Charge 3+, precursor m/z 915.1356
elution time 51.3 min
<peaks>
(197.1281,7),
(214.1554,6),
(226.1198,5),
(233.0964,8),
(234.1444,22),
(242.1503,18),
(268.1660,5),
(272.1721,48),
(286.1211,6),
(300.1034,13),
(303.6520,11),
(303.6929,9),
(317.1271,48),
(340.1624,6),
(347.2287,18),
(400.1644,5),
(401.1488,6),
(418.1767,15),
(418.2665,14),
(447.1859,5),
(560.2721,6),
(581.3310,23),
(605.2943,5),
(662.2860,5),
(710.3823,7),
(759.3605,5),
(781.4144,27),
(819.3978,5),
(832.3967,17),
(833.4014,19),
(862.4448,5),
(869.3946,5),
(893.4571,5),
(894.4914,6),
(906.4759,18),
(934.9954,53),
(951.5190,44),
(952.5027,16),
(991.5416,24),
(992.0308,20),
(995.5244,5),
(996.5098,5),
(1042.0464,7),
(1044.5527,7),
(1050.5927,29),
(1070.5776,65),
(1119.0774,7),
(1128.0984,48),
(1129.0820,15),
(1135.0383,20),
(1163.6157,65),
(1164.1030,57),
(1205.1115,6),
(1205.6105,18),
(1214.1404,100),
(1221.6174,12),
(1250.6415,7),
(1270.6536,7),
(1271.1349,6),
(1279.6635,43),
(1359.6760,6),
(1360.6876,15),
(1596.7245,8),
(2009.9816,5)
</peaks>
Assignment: NAMTAN[Deamidated]GTLASGNRYAVVGIAEYALSK
Certainty: firm
Competing matches: none in contention
Modified residues: deamidation on N6; Calculated mass: 2742.3647 Da; Cleavages seen: 17 of 26; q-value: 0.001
Assignments: 234.14 [y2], 347.23 [y3], 418.27 [y4], 581.33 [y5], 710.38 [y6], 781.41 [y7], 894.49 [y8], 951.52 [y9], 1050.59 [y10], 935.00 [y18++], 991.54 [y19++], 1042.05 [y20++], 1070.58 [y21++], 1128.10 [y22++], 1163.62 [y23++], 1214.14 [y24++], 1279.66 [y25++], 317.13 [b3], 418.18 [b4], 1119.08 [y22-H2O++], 1205.11 [y24-H2O++], 1205.61 [y24-NH3++], 1270.65 [y25-H2O++], 1271.13 [y25-NH3++], 300.10 [b3-NH3], 400.16 [b4-H2O], 401.15 [b4-NH3], 233.10 [internal MT], 242.15 [internal GIA]

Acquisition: The sample under study is from Burkholderia sp. H5.7(2011). Two Burkholderia strains isolated from uranium-contaminated soil were grown in microcosms with or without uranyl nitrate to study how they cope with uranium stress. Cell proteomes from treated and untreated cultures at day 1, the time of maximum uranium depletion, were compared by label-free shotgun proteomics alongside genome sequencing. Recorded for this sample: strain: SRS-46; genome: SAMN08567954; material: cells; treatment: uranyl nitrate; dose: 1000 µM uranium; time: 1 day; medium: 4 M medium with 0.04% yeast extract. Enzyme used for proteolysis: trypsin. Analysis was carried out on Q Exactive.